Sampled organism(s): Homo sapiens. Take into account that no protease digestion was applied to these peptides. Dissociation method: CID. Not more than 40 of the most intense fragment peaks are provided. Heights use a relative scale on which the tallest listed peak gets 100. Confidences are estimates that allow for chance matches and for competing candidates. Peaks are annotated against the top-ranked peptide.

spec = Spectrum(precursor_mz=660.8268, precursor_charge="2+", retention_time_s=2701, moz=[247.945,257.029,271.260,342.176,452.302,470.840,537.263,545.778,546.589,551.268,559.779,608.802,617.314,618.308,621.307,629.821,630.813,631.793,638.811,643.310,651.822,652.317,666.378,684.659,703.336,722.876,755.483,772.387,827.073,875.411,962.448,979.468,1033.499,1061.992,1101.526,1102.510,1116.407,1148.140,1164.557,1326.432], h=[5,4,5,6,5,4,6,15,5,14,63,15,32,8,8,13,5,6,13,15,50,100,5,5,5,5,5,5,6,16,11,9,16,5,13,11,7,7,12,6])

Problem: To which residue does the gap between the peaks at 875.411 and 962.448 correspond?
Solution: The residue matching the gap of 87.037 is serine (S), residue mass 87.032.

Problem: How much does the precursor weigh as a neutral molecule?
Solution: Evaluating 2 × (m/z − 1.00728) gives 1319.639 Da.

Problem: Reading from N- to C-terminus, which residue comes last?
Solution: That is serine (S).

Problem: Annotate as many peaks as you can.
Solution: 618.308 = y6; 772.387 = y8; 1033.499 = y11; 1164.557 = y12; 703.336 = b7; 875.411 = b9; 962.448 = b10; 559.779 = b11++; 342.176 = y3-NH3; 1101.526 = b11-NH3; 551.268 = b11-NH3++; 651.822 = p-H2O++; 652.317 = p-NH3++

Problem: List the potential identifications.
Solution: RMFGGPGTASRPS
Assignment confidence: 99%